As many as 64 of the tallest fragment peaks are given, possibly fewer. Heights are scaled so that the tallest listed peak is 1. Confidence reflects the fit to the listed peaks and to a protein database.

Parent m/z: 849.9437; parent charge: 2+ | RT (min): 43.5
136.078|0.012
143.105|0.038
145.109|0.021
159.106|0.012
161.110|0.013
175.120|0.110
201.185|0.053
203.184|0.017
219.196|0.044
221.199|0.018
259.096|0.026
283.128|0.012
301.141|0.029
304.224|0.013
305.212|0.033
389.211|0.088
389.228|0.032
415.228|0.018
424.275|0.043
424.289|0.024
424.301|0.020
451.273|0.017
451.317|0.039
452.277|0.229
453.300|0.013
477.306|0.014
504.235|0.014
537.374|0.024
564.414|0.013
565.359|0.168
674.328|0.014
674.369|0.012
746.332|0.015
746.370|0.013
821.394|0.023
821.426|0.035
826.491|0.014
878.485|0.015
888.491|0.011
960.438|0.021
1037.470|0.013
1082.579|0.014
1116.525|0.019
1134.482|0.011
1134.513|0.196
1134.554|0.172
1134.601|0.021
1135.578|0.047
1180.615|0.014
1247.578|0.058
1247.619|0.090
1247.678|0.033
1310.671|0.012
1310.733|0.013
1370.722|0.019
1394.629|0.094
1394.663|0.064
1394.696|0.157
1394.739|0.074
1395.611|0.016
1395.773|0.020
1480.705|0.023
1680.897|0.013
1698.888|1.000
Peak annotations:
  175.120 y1
  305.212 cleaved tag
  389.211 y3
  424.289 a1
  452.277 b1
  504.235 y4
  537.374 a2
  565.359 b2
  821.426 y7
  878.485 b5
  1037.470 y9
  1082.579 b7
  1116.525 y10-18
  1134.554 y10
  1247.619 y11
  1310.671 b9
  1698.888 p
ID: (+304.21)-FLPSEFGLDVDR
Estimated confidence: 0.99
Competing matches: none found
Mods: an iTRAQ 8-plex tag on the N-terminus; Chemical formula: C71[13C]7H119N18[15N]O23; Calculated mass: 1697.8931 Da; Precursor error: -11.9 ppm; Intensity explained: 58%; Order not shown by the fragments: S4-E5, F6-G7, V10-D11

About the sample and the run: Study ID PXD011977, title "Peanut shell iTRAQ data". The sample under study is from Arachis hypogaea. Sample details: run type: fraction series; material: shell; extract: high-pH reversed-phase peptide fraction; itraq channels: mixed treatment conditions. For digestion, trypsin was used. MS used: TripleTOF 5600.